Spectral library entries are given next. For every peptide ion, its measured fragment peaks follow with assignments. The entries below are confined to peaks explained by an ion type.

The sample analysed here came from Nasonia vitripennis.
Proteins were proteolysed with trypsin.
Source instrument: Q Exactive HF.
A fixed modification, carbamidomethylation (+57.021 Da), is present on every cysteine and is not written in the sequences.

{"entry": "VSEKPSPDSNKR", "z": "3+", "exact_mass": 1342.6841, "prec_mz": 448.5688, "mz": [157.0978, 159.1134, 175.1199, 185.0928, 187.1083, 189.0868, 217.0819, 240.1353, 252.6487, 258.1465, 298.1393, 345.1782, 358.6893, 415.5475, 417.2607, 441.7250, 442.2277, 450.7311, 504.2906, 505.7696, 506.2717, 514.7791, 570.3010, 570.7930, 579.3018, 613.8129, 614.3065, 619.3146, 622.8166, 628.3322, 716.3688, 803.4034, 900.4559], "intensity": [4, 20, 24, 8, 13, 3, 4, 24, 12, 3, 3, 4, 22, 11, 3, 3, 3, 37, 25, 3, 4, 33, 4, 4, 10, 3, 4, 13, 70, 3, 25, 14, 100], "label": ["internal PS-CO", "a2+", "y1+", "internal PS", "b2+", "internal SE-CO", "internal SE", "internal EK-H2O", "y4++", "internal EK", "b3-H2O+", "internal SEK", "y6++", "y11+++", "y3+", "y8-H2O++", "internal SEKP", "y8++", "y4+", "y9-H2O++", "y9-NH3++", "y9++", "y10-H2O++", "y10-NH3++", "y10++", "y11-H2O++", "y11-NH3++", "y5+", "y11++", "b6+", "y6+", "y7+", "y8+"]}
P(correct): 0.99

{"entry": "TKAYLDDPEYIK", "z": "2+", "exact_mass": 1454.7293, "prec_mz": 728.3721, "mz": [129.1021, 130.0867, 136.0753, 147.1125, 212.1384, 230.1494, 260.1953, 283.1780, 284.1651, 301.1863, 390.1621, 423.2603, 464.2498, 577.3358, 649.3546, 677.8442, 692.3660, 764.3859, 807.3928, 879.4027, 992.4905, 1015.4644, 1033.4723, 1155.5552, 1196.5592, 1226.5919], "intensity": [100, 7, 15, 19, 8, 26, 5, 6, 4, 13, 7, 6, 4, 3, 45, 5, 4, 7, 8, 9, 13, 4, 5, 16, 4, 34], "label": ["y1-H2O+", "y1-NH3+", "imm Y", "y1+", "b2-H2O+", "b2+", "y2+", "b3-H2O+", "b3-NH3+", "b3+", "internal PEY", "y3+", "b4+", "b5+", "y5+", "y11++", "b6+", "y6+", "b7+", "y7+", "y8+", "b9-H2O+", "b9+", "y9+", "b10+", "y10+"]}
P(correct): 0.99

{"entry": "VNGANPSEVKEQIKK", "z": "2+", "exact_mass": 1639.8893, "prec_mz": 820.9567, "mz": [129.0658, 129.1024, 147.1127, 214.1189, 243.1083, 271.1402, 275.2065, 314.1820, 342.1769, 357.1519, 438.2119, 439.1926, 456.2195, 593.3398, 645.3915, 650.3604, 685.8903, 714.3937, 771.4129, 773.4946, 812.4260, 872.5597, 1167.6642, 1185.6841, 1299.7280, 1366.6786, 1427.7806], "intensity": [6, 58, 23, 9, 8, 32, 22, 7, 8, 8, 6, 8, 19, 7, 9, 8, 6, 20, 10, 8, 55, 7, 6, 100, 23, 11, 6], "label": ["internal GA", "y1-H2O+", "y1+", "b2+", "internal NGA", "b3+", "y2+", "a4+", "b4+", "internal NGAN", "b5-H2O+", "b5-NH3+", "b5+", "y10++", "y5+", "y11++", "y12++", "y13++", "y14++", "y6+", "precursor-NH3++", "y7+", "y10-H2O+", "y10+", "y11+", "b13+", "y13+"]}
P(correct): 0.90

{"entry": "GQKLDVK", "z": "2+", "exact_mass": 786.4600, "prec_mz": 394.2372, "mz": [72.0813, 84.0449, 84.0813, 86.0969, 101.1078, 129.1022, 130.0862, 147.1126, 158.0920, 169.0607, 186.0872, 228.1702, 229.1542, 242.1864, 246.1808, 297.1552, 314.1822, 356.7183, 357.2134, 361.2079, 385.7203, 409.2555, 427.2650, 456.2794, 474.2922, 525.2680, 542.2917, 602.3860], "intensity": [8, 5, 40, 10, 5, 100, 22, 51, 2, 18, 21, 10, 1, 1, 85, 2, 2, 2, 21, 8, 5, 6, 6, 6, 14, 5, 26, 15], "label": ["imm V", "imm Q-NH3", "imm K-NH3", "imm L/I", "imm K", "y1-H2O+", "y1-NH3+", "y1+", "a2+", "b2-NH3+", "b2+", "y2-H2O+", "y2-NH3+", "internal KL", "y2+", "b3-NH3+", "b3+", "y6-H2O++", "y6-NH3++", "y3+", "precursor-NH3++", "b4-H2O+", "b4+", "y4-H2O+", "y4+", "b5-NH3+", "b5+", "y5+"]}
P(correct): 0.99